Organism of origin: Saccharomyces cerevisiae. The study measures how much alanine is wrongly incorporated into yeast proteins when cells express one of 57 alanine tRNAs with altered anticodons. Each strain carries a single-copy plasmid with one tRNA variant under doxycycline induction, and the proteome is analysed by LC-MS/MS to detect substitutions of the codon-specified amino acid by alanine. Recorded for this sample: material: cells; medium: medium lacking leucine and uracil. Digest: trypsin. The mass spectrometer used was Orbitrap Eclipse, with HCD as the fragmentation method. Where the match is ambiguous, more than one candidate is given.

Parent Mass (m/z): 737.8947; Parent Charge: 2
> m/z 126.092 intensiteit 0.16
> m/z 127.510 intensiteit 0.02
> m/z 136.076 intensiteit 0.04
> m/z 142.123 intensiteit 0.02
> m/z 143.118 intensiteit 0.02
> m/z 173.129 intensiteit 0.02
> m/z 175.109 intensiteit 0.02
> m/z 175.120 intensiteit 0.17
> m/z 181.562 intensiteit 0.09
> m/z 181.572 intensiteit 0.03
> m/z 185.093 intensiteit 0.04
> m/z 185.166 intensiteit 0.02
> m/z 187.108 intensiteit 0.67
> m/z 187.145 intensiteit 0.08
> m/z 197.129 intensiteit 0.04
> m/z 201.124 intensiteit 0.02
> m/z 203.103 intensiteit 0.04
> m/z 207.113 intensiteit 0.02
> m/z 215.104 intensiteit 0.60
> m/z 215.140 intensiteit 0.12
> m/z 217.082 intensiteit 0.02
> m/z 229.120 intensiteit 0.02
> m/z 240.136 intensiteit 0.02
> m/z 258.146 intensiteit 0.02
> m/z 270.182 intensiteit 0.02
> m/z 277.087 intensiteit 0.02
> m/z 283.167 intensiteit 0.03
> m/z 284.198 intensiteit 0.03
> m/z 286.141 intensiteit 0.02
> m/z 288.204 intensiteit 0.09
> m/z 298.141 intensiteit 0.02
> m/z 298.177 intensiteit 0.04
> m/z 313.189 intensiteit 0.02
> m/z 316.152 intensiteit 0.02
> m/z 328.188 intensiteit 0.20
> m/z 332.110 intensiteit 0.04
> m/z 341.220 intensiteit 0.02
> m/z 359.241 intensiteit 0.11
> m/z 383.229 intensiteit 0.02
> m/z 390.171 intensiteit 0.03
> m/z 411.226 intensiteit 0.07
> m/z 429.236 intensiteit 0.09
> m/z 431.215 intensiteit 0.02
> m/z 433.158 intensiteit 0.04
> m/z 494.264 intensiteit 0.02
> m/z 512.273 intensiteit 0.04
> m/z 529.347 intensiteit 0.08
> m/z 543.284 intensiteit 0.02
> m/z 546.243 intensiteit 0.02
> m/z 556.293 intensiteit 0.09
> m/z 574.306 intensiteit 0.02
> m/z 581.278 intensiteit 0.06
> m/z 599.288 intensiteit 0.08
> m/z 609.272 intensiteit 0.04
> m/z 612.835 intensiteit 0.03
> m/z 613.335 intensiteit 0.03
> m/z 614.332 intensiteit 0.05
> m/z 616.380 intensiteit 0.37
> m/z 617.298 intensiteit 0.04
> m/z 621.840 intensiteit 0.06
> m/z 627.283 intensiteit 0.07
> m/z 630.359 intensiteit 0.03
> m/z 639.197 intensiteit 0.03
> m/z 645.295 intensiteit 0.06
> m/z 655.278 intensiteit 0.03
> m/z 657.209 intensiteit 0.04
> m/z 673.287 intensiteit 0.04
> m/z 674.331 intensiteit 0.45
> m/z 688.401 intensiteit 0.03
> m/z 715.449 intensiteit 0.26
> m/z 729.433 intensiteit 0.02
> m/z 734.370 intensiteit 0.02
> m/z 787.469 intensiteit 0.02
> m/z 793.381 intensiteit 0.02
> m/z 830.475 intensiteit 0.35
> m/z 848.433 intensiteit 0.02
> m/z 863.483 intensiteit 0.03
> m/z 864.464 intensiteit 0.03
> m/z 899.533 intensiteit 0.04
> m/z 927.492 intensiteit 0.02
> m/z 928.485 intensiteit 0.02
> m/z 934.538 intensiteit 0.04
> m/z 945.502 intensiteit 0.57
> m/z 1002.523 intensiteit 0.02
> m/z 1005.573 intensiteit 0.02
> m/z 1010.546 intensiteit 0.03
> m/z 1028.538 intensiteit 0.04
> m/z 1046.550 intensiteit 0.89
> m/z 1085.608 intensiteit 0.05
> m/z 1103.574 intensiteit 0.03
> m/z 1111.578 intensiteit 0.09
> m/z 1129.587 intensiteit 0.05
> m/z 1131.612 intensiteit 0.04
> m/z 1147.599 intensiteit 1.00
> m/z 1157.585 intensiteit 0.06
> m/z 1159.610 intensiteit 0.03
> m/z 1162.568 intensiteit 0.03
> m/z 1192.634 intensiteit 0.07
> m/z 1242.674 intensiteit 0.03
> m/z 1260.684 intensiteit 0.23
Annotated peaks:
ion	m/z
y(1) +R	175.120
y(2) +L	288.204
y(3) +A	359.241
y(4) +K[Acetyl]	529.347
y(5) +S	616.380
y(6) +V	715.449
y(7) +D	830.475
y(8) +D	945.502
y(9) +T	1046.550
y(10) +T	1147.599
y(10)++	574.306
y(11) +L	1260.684
b(2) +DV	215.104
b(3) +L	328.188
b(4) +T	429.236
y(8)-H2O	927.492
y(8)-NH3	928.485
y(9)-H2O	1028.538
y(10)-H2O	1129.587
y(11)-H2O	1242.674
y(11)-H2O++	621.840
b(4)-H2O	411.226
b(5)-H2O	512.273
a(2)	187.108
internal TT-CO	175.109
internal TT-H2O	185.093
internal LT-CO	187.145
internal LT-H2O	197.129
internal TT	203.103
internal LT	215.140
internal TD	217.082
internal SK[Acetyl]-H2O	240.136
internal SK[Acetyl]	258.146
internal TDD	332.110
internal LTTD	431.215
internal TTDD	433.158
imm K(ac)-NH3	126.092
imm K(ac)	143.118
Top hit: DVLTTDDVSK[Acetyl]ALR, probability 99%
Modified residues: acetylation on K10
Molecular formula: C62H107N17O24
Calculated mass: 1473.7675 Da
Mass error: +5.0 ppm
Explained intensity: 72%
Bonds covered: 11 of 12
Protein match: SAGA complex/transcription factor TFIID complex subunit TAF6 (TAF6, P53040)
Organism: Saccharomyces cerevisiae
Order taken from the database: D1-V2